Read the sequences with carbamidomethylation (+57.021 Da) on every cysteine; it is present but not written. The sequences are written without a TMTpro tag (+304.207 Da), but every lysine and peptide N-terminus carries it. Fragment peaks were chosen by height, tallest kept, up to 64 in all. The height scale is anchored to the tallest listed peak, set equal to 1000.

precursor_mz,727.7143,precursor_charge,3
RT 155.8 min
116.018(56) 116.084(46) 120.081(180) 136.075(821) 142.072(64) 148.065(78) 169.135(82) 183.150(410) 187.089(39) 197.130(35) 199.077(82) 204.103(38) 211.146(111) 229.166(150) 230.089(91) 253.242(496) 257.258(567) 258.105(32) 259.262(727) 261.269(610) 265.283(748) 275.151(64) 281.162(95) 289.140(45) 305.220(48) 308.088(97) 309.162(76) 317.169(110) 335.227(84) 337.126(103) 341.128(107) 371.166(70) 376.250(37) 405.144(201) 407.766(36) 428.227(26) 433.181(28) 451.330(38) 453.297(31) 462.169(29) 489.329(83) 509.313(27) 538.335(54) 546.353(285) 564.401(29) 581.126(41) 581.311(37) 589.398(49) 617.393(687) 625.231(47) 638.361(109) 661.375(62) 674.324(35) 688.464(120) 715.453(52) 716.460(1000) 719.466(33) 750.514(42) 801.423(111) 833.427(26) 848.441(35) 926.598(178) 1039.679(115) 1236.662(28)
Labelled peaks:
716.460 → b(5)
136.075 → immonium Y
617.393 → b(4)
546.353 → b(3)
405.144 → y(3)
926.598 → b(7)
688.464 → a(5)
1039.679 → b(8)
308.088 → y(2)
489.329 → b(2)
589.398 → a(4)
376.250 → b(1)
Interpretation: AIGAVPLIQGEYM[Oxidation]IPCE, probability 99%
Error: +1.3 ppm | Cleavages seen: 9 of 16 | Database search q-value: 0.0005 | Protein match: Cathepsin D (Ctsd, G3I4W7) | Residues: 310-326 | Organism: Cricetulus griseus | Neutral mass: 2180.121 Da | Specificity: one end was not made by the enzyme

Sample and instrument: Origin (species): Cricetulus griseus. Experimental condition: run type: fraction series; strain: CHO-K1 GS; material: cells; extract: tryptic peptides, high pH reversed-phase fraction; fraction: fraction 3. Peptides were produced with trypsin as the protease. MS instrument: timsTOF Pro.